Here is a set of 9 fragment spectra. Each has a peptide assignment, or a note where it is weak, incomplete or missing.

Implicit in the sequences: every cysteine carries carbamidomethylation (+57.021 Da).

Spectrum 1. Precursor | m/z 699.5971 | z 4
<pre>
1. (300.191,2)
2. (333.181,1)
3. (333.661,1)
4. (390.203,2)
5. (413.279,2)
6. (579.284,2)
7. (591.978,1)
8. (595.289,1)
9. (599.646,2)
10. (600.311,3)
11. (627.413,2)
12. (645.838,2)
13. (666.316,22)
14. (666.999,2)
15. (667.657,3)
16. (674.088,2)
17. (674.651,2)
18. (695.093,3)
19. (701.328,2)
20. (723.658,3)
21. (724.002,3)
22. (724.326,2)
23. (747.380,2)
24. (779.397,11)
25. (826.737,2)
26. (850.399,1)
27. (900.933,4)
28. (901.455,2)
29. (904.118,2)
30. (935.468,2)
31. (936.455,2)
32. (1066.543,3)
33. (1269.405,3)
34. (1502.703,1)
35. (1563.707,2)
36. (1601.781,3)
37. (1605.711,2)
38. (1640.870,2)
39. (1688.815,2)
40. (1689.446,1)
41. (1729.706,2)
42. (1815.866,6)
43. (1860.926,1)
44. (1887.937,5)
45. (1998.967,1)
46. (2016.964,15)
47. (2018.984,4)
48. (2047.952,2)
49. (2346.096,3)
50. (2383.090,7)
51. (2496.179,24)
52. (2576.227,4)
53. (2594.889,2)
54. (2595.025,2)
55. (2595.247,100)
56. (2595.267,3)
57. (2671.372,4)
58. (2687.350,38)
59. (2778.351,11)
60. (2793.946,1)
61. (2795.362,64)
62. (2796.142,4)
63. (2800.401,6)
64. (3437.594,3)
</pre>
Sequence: SLVLK[hydroxyisobutyryl]FHTVRDEECSELSM[Oxidation]VADK (prob. 90%)
Order not fixed by the main ion series: S1-L2, F6-E13, C14-S15, M19-V20, A21-K23
Peak annotations:
  333.181 y3
  579.284 y5
  666.316 y6
  333.661 y6 2+
  779.397 y7
  390.203 y7 2+
  723.658 y18 3+
  2383.090 y19
  2496.179 y20
  2595.247 y21
  300.191 b3
  413.279 b4
  627.413 b5
  1640.870 b13
  1887.937 b15
  2016.964 b16
  935.468 b15-H2O 2+
  1998.967 b16-H2O
  2346.096 b19-H2O
  695.093 p-H2O 4+
  2795.362 p
  600.311 int K[hydroxyisobutyryl]FHT

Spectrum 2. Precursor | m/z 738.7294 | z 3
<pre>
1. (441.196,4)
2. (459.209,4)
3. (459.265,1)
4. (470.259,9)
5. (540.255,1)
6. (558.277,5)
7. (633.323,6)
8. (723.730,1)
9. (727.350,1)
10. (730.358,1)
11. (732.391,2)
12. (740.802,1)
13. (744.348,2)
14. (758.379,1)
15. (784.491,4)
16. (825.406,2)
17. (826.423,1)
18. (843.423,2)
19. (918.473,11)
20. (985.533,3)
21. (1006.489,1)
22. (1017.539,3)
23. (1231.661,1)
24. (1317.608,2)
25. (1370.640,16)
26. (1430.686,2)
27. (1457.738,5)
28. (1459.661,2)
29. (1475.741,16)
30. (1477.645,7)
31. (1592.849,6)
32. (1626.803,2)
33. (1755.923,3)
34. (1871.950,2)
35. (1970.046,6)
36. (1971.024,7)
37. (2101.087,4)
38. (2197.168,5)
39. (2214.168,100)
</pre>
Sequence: LMK[hydroxyisobutyryl]YGGHGYSHILTNIVPK (prob. 40%)
Peak annotations:
  784.491 y7
  1592.849 y15
  1755.923 y16
  1970.046 y17
  985.533 y17 2+
  2101.087 y18
  459.265 b3
  1317.608 b11
  1430.686 b12
  1871.950 b16
  1971.024 b17
  1626.803 b14-H2O
  2214.168 p

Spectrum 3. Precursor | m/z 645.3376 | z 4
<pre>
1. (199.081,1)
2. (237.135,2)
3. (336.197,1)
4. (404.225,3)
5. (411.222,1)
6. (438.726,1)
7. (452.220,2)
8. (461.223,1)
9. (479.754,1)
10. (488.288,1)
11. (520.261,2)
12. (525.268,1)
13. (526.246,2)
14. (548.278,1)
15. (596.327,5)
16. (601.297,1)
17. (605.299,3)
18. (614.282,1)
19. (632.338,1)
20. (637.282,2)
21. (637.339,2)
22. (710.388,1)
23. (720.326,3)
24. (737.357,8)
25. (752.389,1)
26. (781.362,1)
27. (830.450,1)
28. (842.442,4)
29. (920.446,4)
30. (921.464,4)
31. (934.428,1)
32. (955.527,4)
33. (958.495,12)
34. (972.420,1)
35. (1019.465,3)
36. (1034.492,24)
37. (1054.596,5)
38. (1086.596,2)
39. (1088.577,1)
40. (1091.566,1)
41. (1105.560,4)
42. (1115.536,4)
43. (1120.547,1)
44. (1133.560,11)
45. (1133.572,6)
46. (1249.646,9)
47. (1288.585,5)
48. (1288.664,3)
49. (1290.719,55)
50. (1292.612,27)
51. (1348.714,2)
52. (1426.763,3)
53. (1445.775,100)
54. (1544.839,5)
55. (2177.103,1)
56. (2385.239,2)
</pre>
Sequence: GHPALEDK[Lactyl]NVPVYKPQTLDTQR (prob. 90%)
Order not fixed by the main ion series: G1-E6, P15-T17, L18-D19, T20-R22
Peak annotations:
  404.225 y3
  632.338 y5
  958.495 y8
  479.754 y8 2+
  1086.596 y9
  1249.646 y10
  1348.714 y11
  1445.775 y12
  1544.839 y13
  605.299 b6
  720.326 b7
  920.446 b8
  1034.492 b9
  1133.560 b10
  452.220 b8-NH3 2+
  1115.536 b10-H2O
  1105.560 a10
  411.222 int PALE
  488.288 int PVYK

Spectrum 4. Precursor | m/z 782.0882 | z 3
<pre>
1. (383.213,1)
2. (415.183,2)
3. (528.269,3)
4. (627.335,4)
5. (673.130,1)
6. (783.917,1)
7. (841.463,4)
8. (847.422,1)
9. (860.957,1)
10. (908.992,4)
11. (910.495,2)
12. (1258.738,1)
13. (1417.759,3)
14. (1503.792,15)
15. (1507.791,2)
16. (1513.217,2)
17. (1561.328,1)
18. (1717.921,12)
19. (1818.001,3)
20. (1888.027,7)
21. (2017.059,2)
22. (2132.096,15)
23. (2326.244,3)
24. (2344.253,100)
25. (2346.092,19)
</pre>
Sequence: IVDEAVK[hydroxyisobutyryl]SCPTVQHVLVAHR (prob. 40%)
Peak annotations:
  383.213 y3
  1503.792 y13
  1717.921 y14
  908.992 y15 2+
  1888.027 y16
  2017.059 y17
  2132.096 y18
  528.269 b5
  627.335 b6
  841.463 b7
  910.495 b8-H2O
  2344.253 p
  415.183 int VDEA

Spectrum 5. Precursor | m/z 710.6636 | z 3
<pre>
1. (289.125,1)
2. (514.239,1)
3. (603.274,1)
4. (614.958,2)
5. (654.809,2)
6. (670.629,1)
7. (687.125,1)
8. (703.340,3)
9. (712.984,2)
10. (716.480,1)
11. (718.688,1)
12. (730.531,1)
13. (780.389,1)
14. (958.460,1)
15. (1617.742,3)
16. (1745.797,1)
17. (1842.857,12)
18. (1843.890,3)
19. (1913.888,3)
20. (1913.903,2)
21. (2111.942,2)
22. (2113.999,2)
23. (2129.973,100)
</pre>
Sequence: TDAPQPDVK[hydroxyisobutyryl]DEEGKEEEK (prob. 20%); TDAPQPDVKDEEGK[hydroxyisobutyryl]EEEK (prob. 15%); TDAPQPDVKDEEGKEEEK[hydroxyisobutyryl] (prob. 5%)
These differ only in where the modification sits.
Peak annotations (best match):
  703.340 y11 2+
  1617.742 y13
  1745.797 y14
  1842.857 y15
  614.958 y15 3+
  1913.903 y16
  2129.973 p

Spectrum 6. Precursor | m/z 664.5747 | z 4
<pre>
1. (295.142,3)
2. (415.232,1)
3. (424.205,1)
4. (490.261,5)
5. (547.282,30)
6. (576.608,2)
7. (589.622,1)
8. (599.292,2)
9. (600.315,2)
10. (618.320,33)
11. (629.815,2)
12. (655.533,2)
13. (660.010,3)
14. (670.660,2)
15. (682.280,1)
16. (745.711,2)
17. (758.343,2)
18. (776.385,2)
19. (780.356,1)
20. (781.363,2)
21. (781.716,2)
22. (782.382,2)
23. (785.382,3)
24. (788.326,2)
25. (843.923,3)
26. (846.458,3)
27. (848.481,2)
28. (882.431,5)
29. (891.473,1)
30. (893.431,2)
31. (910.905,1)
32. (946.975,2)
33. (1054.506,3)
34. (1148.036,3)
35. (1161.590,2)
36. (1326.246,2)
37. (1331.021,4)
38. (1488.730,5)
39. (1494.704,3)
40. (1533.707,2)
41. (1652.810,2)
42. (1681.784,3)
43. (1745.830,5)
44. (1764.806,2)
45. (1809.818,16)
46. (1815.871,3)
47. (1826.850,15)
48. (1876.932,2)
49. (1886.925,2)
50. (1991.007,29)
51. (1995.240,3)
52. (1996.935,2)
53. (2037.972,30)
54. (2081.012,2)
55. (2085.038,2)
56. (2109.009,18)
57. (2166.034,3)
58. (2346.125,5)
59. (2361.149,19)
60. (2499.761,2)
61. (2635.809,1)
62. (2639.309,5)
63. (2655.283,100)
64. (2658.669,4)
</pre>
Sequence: FFQEEVIPHHTEWEK[Succinyl]AGEVSR (prob. 40%)
Peak annotations:
  490.261 y4
  547.282 y5
  618.320 y6
  2361.149 y19
  295.142 b2
  780.356 b6
  893.431 b7
  1494.704 b12
  1809.818 b14
  2037.972 b15
  2109.009 b16
  2166.034 b17
  1148.036 b18 2+
  600.315 y6-H2O

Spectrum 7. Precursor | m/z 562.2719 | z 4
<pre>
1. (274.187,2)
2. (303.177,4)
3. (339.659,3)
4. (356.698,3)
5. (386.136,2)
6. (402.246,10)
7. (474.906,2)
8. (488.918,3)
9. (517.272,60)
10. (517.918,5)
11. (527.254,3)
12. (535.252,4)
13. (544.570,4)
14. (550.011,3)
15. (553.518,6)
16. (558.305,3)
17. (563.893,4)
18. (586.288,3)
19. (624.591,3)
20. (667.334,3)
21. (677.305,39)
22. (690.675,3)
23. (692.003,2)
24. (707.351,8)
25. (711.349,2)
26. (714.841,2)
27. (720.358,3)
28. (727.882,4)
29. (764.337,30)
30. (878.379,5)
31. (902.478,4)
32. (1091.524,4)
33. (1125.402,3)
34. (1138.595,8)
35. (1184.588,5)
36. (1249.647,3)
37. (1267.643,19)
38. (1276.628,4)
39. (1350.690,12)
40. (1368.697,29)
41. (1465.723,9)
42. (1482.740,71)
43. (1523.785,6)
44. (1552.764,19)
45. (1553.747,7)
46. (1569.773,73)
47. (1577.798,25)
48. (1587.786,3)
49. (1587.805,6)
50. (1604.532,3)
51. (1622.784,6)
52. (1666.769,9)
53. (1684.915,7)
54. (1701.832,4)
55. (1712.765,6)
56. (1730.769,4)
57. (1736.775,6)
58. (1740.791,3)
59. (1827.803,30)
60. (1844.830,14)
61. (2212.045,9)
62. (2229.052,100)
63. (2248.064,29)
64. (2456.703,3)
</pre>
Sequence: KGGVASGMK[hydroxyisobutyryl]HVETNSCDVQR (prob. 60%); K[hydroxyisobutyryl]GGVASGMKHVETNSCDVQR (prob. 25%)
These differ only in where the modification sits.
Peak annotations (best match):
  303.177 y2
  402.246 y3
  517.272 y4
  677.305 y5
  764.337 y6
  878.379 y7
  902.478 b9
  1267.643 b12
  1368.697 b13
  1482.740 b14
  1569.773 b15
  1844.830 b17
  1249.647 b12-H2O
  1350.690 b13-H2O
  1465.723 b14-NH3
  1712.765 b16-NH3
  1827.803 b17-NH3

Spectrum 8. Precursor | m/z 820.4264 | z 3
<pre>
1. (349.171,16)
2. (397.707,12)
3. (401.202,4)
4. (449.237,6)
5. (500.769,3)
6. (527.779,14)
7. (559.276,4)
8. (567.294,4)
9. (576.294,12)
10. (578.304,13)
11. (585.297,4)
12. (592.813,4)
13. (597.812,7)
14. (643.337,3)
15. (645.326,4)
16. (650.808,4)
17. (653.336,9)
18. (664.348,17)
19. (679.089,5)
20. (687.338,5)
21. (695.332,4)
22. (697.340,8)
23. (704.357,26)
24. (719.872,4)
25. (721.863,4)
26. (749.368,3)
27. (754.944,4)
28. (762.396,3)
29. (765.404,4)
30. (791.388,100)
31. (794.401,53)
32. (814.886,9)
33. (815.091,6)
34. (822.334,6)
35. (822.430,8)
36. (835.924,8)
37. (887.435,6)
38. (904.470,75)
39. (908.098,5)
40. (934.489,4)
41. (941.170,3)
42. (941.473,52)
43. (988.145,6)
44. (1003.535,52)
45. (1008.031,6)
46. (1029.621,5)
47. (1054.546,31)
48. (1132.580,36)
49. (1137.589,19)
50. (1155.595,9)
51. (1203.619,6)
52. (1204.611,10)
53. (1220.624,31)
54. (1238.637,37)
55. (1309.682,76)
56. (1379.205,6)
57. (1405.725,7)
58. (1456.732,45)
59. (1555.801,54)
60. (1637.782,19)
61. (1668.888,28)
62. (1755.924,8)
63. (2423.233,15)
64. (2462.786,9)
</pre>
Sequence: HIDDK[hydroxyisobutyryl]VFLTTAEVISQQVSDK (prob. 90%)
Order not fixed by the main ion series: H1-K5, Q17-V18, S19-K21
Peak annotations:
  349.171 y3
  576.294 y5
  704.357 y6
  791.388 y7
  904.470 y8
  1003.535 y9
  1132.580 y10
  1203.619 y11
  1405.725 y13
  695.332 b5
  794.401 b6
  397.707 b6 2+
  941.473 b7
  1054.546 b8
  527.779 b8 2+
  1155.595 b9
  578.304 b9 2+
  664.348 b11 2+
  1456.732 b12
  1555.801 b13
  1668.888 b14
  1755.924 b15
  559.276 y5-NH3
  687.338 y6-NH3
  887.435 y8-NH3
  1137.589 b9-H2O
  1238.637 b10-H2O
  1309.682 b11-H2O
  719.872 b12-H2O 2+
  401.202 int TAEV

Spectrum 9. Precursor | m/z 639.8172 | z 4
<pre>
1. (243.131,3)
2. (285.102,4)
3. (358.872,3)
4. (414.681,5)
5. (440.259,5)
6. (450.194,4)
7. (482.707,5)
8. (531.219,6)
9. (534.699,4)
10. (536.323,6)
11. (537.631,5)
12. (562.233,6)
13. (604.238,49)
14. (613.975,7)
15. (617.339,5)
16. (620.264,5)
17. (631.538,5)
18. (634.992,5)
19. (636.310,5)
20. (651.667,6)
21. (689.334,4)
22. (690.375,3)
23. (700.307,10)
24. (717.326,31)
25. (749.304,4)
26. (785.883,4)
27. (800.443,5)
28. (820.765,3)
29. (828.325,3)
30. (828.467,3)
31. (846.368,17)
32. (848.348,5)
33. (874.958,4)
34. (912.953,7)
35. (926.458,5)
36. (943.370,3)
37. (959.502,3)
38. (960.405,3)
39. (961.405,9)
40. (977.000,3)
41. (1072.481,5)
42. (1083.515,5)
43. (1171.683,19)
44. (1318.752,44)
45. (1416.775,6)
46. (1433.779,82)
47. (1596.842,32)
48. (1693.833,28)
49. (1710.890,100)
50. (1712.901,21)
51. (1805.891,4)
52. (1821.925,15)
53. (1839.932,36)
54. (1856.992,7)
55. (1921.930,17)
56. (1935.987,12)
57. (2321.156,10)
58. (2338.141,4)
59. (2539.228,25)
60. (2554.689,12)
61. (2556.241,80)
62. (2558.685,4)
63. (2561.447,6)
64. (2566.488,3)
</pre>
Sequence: AM[Oxidation]QEQLENYDFTKFHSLK[hydroxyisobutyryl]PK (prob. 20%); AM[Oxidation]QEQLENYDFTK[hydroxyisobutyryl]FHSLKPK (prob. 15%)
These differ only in where the modification sits.
Peak annotations (best match):
  1171.683 y9
  1318.752 y10
  440.259 y10 3+
  1433.779 y11
  1596.842 y12
  1710.890 y13
  1839.932 y14
  613.975 y14 3+
  977.000 y15 2+
  651.667 y15 3+
  2338.141 y18
  604.238 b5
  717.326 b6
  846.368 b7
  960.405 b8
  1416.775 y11-NH3
  1693.833 y13-NH3
  1821.925 y14-H2O
  1935.987 y15-NH3
  2321.156 y18-NH3
  700.307 b6-NH3
  943.370 b8-NH3
  2556.241 p

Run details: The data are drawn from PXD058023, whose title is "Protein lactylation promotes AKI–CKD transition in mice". The sample comes from Mus musculus. The proteins were cleaved with trypsin. The experiment used timsTOF Pro as its mass spectrometer. Fragments with a clear isotope pattern were recalculated as singly charged ions.